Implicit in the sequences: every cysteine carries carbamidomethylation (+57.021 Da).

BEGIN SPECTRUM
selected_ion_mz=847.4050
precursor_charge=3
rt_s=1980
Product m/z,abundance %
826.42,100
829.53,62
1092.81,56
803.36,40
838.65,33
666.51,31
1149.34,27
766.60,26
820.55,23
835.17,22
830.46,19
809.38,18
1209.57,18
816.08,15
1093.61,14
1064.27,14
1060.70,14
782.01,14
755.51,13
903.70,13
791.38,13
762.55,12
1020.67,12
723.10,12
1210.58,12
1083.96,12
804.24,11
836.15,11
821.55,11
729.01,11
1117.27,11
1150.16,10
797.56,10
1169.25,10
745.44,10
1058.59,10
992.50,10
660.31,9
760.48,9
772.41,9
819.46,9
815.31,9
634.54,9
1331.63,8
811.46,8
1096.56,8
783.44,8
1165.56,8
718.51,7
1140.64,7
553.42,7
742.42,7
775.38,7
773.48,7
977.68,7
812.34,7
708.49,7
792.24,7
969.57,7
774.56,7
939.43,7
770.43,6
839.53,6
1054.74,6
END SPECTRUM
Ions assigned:
* 708.49 = y6
* 992.50 = y8 +HM[+15.9949]
* 553.42 = y9^2 +L
* 1331.63 = y11 +PE
* 666.51 = y11^2
* 723.10 = y12^2 +L
* 791.38 = y13^2 +H
* 903.70 = y15^2 +HS
* 1020.67 = y17^2 +SF
* 1064.27 = y18^2 +S
* 1092.81 = y19^2 +G
* 729.01 = y19^3
* 1149.34 = y20^2 +L
* 809.38 = y21^3 +Q
* 1096.56 = b10
* 1209.57 = b11 +L
* 718.51 = b13^2 +PE
* 1054.74 = b18^2
* 1169.25 = b20^2 +TQ
* 1210.58 = b11 13C
Best hit: DQLGSSFHSHLPELHM[+15.9949]FQTQGK
Posterior probability: 98%
Not ruled out: none in contention
Modifications: oxidation on M16 | Formula: C111H166N32O35S | Calculated monoisotopic mass: 2539.1914 Da | Share of listed intensity explained: 31% | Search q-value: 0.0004 | Neutral mass: 2539.193 Da

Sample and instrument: Sample details: run type: standard; material: synthetic tryptic peptide pool. For these measurements the instrument was Orbitrap Fusion ETD and fragmentation was done by CID. Fragment tolerance: 0.5 m/z. Material: synthetic peptides.